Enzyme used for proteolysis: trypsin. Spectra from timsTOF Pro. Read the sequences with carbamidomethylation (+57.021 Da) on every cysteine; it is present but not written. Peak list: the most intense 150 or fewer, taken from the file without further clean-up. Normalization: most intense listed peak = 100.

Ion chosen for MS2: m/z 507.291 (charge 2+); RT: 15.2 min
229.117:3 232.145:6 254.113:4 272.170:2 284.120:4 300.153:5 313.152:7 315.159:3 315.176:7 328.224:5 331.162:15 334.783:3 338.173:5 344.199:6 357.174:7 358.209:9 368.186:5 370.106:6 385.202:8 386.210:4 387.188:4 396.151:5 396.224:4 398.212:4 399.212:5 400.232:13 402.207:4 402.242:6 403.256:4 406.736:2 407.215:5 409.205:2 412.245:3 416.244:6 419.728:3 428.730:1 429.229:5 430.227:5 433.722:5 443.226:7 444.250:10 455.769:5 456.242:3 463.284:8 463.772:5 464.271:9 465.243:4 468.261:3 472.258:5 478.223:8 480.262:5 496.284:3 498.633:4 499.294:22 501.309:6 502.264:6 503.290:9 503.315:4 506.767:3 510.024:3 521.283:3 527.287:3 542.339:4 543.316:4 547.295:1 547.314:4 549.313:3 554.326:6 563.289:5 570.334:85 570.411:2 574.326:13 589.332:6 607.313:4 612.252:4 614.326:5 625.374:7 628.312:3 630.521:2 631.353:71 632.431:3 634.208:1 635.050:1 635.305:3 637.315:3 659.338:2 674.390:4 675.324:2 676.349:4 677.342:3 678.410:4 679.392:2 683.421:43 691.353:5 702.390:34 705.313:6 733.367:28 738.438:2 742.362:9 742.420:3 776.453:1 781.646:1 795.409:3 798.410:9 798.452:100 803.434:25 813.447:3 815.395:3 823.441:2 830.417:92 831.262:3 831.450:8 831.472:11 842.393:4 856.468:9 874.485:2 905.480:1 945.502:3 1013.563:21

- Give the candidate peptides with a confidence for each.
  {"SKDIAVQPR": 0.99}

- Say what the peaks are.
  [(798.452, "y7"), (570.334, "y5"), (683.421, "y6"), (499.294, "y4"), (331.162, "b3"), (400.232, "y3"), (444.250, "b4"), (313.152, "b3-H2O"), (463.772, "y8 2+"), (396.224, "int(AVQP)"), (742.420, "b7"), (272.170, "y2")]

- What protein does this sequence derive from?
  GumN superfamily protein (CCNA_00732, A0A0H3C4G8), residues 213 to 221.

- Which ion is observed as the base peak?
  The peak at m/z 798.452 belongs to y7, i.e. the last 7 residues (DIAVQPR), charge 1+.

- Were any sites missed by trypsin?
  Yes: after K2 (1 in all).